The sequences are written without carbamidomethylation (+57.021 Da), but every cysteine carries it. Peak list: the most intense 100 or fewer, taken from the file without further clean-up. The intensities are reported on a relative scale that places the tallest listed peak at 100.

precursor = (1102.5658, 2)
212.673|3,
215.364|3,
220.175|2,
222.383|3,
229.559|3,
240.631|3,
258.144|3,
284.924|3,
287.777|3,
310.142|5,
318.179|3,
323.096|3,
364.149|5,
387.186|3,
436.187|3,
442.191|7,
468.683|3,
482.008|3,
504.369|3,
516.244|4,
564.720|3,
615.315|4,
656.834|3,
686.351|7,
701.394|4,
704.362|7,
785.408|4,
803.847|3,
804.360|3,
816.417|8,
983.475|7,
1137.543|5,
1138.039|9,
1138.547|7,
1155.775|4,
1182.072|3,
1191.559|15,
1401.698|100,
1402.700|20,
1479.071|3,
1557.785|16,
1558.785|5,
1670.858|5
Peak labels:
701.394 → y(6)
816.417 → y(7)
1191.559 → y(10)
1401.698 → y(12)
1557.785 → y(14)
1670.858 → y(15)
258.144 → b(3)
387.186 → b(4)
704.362 → b(7)
516.244 → b(5)-H2O
686.351 → b(7)-H2O
785.408 → b(8)-H2O
318.179 → internal-FLG
364.149 → internal-SEF
1402.700 → y(12) 13C
1558.785 → y(14) 13C
Candidate peptides:
- AVSEFLGVPLPYDDVAQLRD | very likely, 90%
Chemical formula: C100H154N24O32 | Calculated mass: 2203.1161 Da | Mass error: +0.4 ppm | Cleavages seen: 9 of 19 | Taxon: Chaetomium thermophilum | Precursor neutral mass: 2203.117 Da | Termini: one end was not made by the enzyme | Residues the ladder does not order: A1-S3, P9-L10, P11-D13, V15-D20

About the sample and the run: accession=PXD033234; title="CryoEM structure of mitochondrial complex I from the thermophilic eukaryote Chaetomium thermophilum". Sample species: Thermochaetoides thermophila. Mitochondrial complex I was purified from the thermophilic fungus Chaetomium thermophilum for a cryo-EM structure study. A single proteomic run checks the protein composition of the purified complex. The sample: material: purified mitochondrial complex I. Protein cleavage by trypsin. Run on Orbitrap Fusion Lumos, fragmented with HCD.